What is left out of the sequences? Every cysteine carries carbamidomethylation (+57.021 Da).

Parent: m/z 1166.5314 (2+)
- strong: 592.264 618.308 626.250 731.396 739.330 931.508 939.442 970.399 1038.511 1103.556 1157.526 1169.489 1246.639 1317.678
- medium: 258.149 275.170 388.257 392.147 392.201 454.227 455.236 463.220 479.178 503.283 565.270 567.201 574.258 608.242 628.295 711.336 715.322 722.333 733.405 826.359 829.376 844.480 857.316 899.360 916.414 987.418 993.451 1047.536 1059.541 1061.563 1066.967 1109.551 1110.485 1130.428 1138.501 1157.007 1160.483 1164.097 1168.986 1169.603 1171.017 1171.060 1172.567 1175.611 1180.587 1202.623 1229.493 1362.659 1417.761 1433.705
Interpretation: ISFDEFCACVGDSLIDDIQK
How sure: near certain, 99%
Competing matches: n/a
PTMs: only the fixed ones
Formula: C100H154N24O36S2
Monoisotopic mass: 2331.0399 Da
Matched intensity: 49%
Bonds covered: 14 of 19
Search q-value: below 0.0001
Neutral mass: 2331.048 Da
Residues whose order the peaks leave open: I1-D4, G11-D12, Q19-K20
Annotated peaks:
275.170  y2
388.257  y3
503.283  y4
618.308  y5
731.396  y6
844.480  y7
931.508  y8
1103.556  y10
1202.623  y11
1362.659  y12
1433.705  y13
463.220  b4
592.264  b5
739.330  b6
899.360  b7
970.399  b8
1130.428  b9
1229.493  b10
258.149  y2-NH3
574.258  b5-H2O
711.336  a6
1157.526  precursor-H2O^2
392.147  int FDE
479.178  int SFDE

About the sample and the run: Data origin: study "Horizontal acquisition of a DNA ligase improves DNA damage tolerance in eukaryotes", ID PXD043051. The sample was obtained from Adineta vaga. Sample conditions: material: whole animal soluble protein extract. Digestion: trypsin. Tandem mass spectra were obtained on timsTOF Pro.